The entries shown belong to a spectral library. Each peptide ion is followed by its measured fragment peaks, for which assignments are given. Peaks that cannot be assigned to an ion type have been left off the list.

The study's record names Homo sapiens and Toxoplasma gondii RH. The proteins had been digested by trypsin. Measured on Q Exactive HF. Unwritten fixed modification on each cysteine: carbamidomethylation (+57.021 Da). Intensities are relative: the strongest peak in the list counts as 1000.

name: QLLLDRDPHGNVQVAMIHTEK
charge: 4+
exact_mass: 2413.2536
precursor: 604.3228
m_z: [201.1238,229.1181,377.2040,406.1826,496.2498,505.2532,514.2625,621.3168,627.3434,630.3269,633.3108,670.8516,679.8625,732.3851,735.3757,743.8879,758.3906,829.4221,837.4481,854.4738,928.4847,1039.5195]
rel: [57,84,56,69,70,88,210,329,144,81,91,197,284,74,216,156,310,520,750,1000,277,94]
ion: ["LD-CO internal","LD internal","y3","PHGN internal","y4-H2O","PHGNV internal","y4","b11-H2O++","y5","b11++","PHGNVQ internal","b12-H2O++","b12++","y13++","b13-NH3++","b13++","y6","y7","b7-NH3","b7","y8","y9-NH3"]
Probability correct: 0.99